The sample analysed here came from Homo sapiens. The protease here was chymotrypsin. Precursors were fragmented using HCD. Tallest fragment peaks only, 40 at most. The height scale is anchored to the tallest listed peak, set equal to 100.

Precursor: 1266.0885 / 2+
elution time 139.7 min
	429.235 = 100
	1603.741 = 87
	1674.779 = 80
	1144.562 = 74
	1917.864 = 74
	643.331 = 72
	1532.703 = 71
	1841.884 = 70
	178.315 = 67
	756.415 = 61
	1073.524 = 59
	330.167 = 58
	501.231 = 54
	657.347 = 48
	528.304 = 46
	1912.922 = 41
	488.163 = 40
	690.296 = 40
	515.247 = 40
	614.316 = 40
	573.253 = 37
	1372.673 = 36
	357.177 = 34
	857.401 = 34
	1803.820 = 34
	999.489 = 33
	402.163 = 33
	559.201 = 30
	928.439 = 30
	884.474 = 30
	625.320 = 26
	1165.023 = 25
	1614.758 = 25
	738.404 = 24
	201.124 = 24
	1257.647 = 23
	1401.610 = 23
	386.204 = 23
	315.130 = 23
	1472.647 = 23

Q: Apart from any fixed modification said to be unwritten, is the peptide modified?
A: Yes. Mods: carbamidomethylation on C11.

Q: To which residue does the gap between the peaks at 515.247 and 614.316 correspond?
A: Spacing 99.069 -> valine (V), residue mass 99.068.

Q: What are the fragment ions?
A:
690.296 → y7
1073.524 → y10
1144.562 → y11
1257.647 → y12
1372.673 → y13
1532.703 → y14
1603.741 → y15
1674.779 → y16
1803.820 → y17
1917.864 → y18
201.124 → b2
386.204 → b4
515.247 → b5
614.316 → b6
857.401 → b8
928.439 → b9
1614.758 → b15
1841.884 → b17
1912.922 → b18
1165.023 → b22 2+
357.177 → y4-H2O
315.130 → int. GQE
402.163 → int. SGQE

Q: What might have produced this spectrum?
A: ISGQEVNEAAC[+57.0215]DIARQVADEGDAL
Posterior probability: 99%

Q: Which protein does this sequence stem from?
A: Betaine--homocysteine S-methyltransferase 1 (BHMT, Q93088), residues 94 to 117.